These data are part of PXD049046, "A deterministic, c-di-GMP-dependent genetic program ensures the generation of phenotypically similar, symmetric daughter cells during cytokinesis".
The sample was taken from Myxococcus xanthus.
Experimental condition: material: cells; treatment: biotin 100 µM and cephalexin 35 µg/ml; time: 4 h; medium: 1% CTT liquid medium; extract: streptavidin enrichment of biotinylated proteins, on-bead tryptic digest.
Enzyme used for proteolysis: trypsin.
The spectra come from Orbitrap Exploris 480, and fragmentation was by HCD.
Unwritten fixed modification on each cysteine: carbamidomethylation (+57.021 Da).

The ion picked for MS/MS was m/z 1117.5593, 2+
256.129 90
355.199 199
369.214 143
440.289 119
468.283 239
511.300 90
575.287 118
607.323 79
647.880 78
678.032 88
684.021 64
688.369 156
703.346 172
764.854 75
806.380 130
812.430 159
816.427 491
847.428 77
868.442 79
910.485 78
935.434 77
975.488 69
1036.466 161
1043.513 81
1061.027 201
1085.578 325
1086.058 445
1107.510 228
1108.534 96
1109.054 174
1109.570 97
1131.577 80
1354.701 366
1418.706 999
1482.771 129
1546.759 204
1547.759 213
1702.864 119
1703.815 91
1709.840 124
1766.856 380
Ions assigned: 806.380 is y7; 935.434 is y8; 1036.466 is y9; 1107.510 is y10; 1418.706 is y13; 1546.759 is y14; 1709.840 is y15; 1766.856 is y16; 1061.027 is y20^2+; 369.214 is b4; 468.283 is b5; 688.369 is b7; 816.427 is b8; 1043.513 is y10-64; 1354.701 is y13-64; 440.289 is a5; 1108.534 is precursor-18^2+; 1109.054 is precursor-17^2+; 256.129 is int(PSA); 355.199 is int(PSAV); 575.287 is int(PSAVGY); 1547.759 is y14 isotope
Candidate: IPSAVGYQPTLATEM[Oxidation]GGLQER
Estimated probability: 99%
Theoretical neutral mass: 2233.1049 Da | Precursor error: -0.4 ppm | Matched intensity: 68% | Cleavages seen: 10 of 20 | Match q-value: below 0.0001 | From protein: ATP synthase subunit beta (atpD, Q1CX36) | Location: 280-300 | Protein's organism: Myxococcus xanthus | Observed mass: 2233.104 Da